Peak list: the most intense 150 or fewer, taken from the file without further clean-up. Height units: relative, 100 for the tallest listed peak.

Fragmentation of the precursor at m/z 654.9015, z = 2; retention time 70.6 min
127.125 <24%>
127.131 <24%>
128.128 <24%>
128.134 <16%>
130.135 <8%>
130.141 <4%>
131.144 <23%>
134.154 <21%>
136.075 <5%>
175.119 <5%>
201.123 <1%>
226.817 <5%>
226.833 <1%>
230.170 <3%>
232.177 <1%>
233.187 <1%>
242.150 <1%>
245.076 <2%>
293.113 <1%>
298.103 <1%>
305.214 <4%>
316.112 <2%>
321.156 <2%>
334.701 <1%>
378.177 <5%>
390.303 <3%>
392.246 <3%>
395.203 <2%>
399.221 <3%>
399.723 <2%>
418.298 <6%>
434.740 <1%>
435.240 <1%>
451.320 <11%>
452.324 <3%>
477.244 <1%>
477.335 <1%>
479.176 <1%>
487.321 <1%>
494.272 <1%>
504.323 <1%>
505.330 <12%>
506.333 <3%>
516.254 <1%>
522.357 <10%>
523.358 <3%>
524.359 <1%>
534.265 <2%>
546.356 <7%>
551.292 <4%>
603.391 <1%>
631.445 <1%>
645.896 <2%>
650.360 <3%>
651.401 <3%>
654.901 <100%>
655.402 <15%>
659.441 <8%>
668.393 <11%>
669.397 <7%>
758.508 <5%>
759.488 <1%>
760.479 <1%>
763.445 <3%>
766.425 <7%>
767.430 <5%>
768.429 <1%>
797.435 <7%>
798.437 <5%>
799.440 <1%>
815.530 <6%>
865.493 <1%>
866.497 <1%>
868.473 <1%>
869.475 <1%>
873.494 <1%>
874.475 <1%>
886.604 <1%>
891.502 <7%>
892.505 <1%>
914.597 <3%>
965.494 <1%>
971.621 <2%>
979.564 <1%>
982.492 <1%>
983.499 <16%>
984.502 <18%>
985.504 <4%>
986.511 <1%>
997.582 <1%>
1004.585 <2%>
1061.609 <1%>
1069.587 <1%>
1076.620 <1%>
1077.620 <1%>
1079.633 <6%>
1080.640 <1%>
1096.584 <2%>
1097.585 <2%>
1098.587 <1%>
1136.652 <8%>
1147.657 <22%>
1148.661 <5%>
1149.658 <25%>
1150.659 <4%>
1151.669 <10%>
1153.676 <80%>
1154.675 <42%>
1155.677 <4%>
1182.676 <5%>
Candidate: [+304.2071]-LQLVGVGYR, probability 99%
Mods: a TMTpro tag on the N-terminus; Precursor mass error: -0.1 ppm; Share of listed intensity explained: 47%; Cleavages seen: 8 of 8; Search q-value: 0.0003; Measured neutral mass: 1307.788 Da
Explained peaks: 175.12 = y1 | 395.20 = y3 | 494.27 = y4 | 551.29 = y5 | 650.36 = y6 | 763.45 = y7 | 891.50 = y8 | 418.30 = b1 | 546.36 = b2 | 659.44 = b3 | 758.51 = b4 | 815.53 = b5 | 914.60 = b6 | 971.62 = b7 | 321.16 = y2-NH3 | 378.18 = y3-NH3 | 477.24 = y4-NH3 | 534.27 = y5-NH3 | 874.48 = y8-NH3 | 390.30 = a1 | 631.45 = a3 | 886.60 = a6 | 645.90 = precursor-H2O(2+) | 654.90 = precursor(2+) | 136.08 = Y immonium | 305.21 = tag ion | 127.13 = reporter ion | 127.13 = reporter ion | 128.13 = reporter ion | 128.13 = reporter ion | 130.14 = reporter ion | 130.14 = reporter ion | 131.14 = reporter ion | 134.15 = reporter ion | 655.40 = precursor(2+) 13C | 892.51 = y8 13C
Another precursor seems to contribute: [+304.2071]-SLYEADLVDEAK[+304.2071]/3 at m/z 654.36, with 451.32 = y1 | 505.33 = b2 | 522.36 = y2 | 651.40 = y3 | 668.39 = b3 | 766.43 = y4 | 797.44 = b4 | 865.49 = y5 | 868.47 = b5 | 983.50 = b6 | 1096.58 = b7

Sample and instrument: Enzymatic digestion was performed using trypsin. MS instrument: Orbitrap Fusion Lumos.